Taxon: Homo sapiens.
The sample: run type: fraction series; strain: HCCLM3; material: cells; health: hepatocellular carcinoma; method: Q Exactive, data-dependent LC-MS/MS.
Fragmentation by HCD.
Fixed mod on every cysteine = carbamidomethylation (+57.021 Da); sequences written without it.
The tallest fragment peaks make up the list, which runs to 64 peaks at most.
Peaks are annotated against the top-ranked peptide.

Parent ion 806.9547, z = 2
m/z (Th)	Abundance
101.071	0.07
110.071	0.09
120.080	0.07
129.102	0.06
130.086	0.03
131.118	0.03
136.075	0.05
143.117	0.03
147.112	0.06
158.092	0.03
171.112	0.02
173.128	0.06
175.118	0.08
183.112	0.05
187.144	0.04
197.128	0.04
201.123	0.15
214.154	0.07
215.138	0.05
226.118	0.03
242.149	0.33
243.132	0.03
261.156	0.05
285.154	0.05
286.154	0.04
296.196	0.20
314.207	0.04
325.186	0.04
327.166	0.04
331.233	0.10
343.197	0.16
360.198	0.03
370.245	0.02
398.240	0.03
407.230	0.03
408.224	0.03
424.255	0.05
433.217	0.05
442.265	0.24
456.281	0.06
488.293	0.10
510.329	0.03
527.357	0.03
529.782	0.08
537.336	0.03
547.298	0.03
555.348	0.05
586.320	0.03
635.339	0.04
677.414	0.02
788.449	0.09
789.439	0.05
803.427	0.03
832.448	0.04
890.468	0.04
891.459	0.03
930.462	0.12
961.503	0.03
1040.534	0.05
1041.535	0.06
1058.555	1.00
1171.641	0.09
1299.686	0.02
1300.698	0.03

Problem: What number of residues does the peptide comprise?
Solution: 15 amino acid residues.

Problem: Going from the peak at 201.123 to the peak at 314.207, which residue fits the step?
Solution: They sit 113.084 apart, and that matches leucine or isoleucine (L/I) (residue mass 113.084).

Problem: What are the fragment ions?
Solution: 101.07 is imm Q; 129.10 is y1-H2O; 130.09 is y1-NH3; 147.11 is y1; 173.13 is a2; 183.11 is b2-H2O; 187.14 is internal TL-CO; 197.13 is internal TL-H2O; 201.12 is b2; 214.15 is internal LQ-CO; 215.14 is internal TL; 242.15 is internal LQ; 296.20 is b3-H2O; 314.21 is b3; 325.19 is internal TLQ-H2O; 343.20 is internal TLQ; 424.26 is b4-H2O; 442.27 is b4; 456.28 is internal TLQI; 488.29 is y4; 527.36 is a5; 529.78 is y10++; 537.34 is b5-H2O; 555.35 is b5; 586.32 is y11++; 803.43 is y7; 890.47 is y8; 961.50 is y9; 1041.54 is y10-NH3; 1058.56 is y10; 1171.64 is y11; 1299.69 is y12; 1300.70 is y12 isotope

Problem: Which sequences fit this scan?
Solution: VTLQIPASSLDANRK - firm

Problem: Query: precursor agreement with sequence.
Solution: The calculated m/z equals 806.9545; accordingly, the error equals +0.3 ppm.

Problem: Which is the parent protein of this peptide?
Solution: Kinesin-like protein KIF13B (KIF13B, Q9NQT8), residues 715 to 729.